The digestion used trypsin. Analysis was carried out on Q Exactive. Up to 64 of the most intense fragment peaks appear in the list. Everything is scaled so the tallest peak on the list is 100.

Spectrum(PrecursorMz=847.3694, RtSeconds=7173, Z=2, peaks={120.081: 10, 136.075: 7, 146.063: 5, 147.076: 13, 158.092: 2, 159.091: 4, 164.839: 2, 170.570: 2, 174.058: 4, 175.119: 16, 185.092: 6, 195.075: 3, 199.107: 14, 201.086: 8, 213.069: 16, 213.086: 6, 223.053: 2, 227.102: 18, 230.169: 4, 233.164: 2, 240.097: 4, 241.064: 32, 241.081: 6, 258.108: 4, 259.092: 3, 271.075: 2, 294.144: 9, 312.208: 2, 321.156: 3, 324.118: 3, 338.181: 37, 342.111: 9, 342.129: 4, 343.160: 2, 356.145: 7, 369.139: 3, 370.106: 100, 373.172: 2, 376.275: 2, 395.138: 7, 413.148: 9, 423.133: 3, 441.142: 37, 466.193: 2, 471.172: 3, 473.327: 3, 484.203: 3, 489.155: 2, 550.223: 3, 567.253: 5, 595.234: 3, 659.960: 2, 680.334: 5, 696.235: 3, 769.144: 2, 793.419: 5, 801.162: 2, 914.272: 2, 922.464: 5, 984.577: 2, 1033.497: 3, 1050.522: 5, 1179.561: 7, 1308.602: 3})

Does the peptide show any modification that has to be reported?
Modified: yes (acetylation on the N-terminus).

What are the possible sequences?
1) [Acetyl]-MDPEEQELLNDYR	0.99

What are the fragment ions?
Imm-Y 136.075 | a1 146.063 | y1-NH3 158.092 | b1 174.058 | y1 175.119 | b2-H2O 271.075 | y2-NH3 321.156 | int DPE-H2O 324.118 | y2 338.181 | int DPE 342.129 | int LND 343.160 | int PEE 356.145 | int DPEE 471.172 | int PEEQ 484.203 | y4-NH3 550.223 | y4 567.253 | y5 680.334 | y6 793.419 | y7 922.464 | y8-NH3 1033.497 | y8 1050.522 | y9 1179.561 | y10 1308.602

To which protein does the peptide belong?
Protein DOP1B (DOP1B, Q9Y3R5), residues 1 to 13.

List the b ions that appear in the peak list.
b1.

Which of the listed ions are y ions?
y1, y2, y4, y5, y6, y7, y8, y9 and y10.

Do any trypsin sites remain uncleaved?
It has none.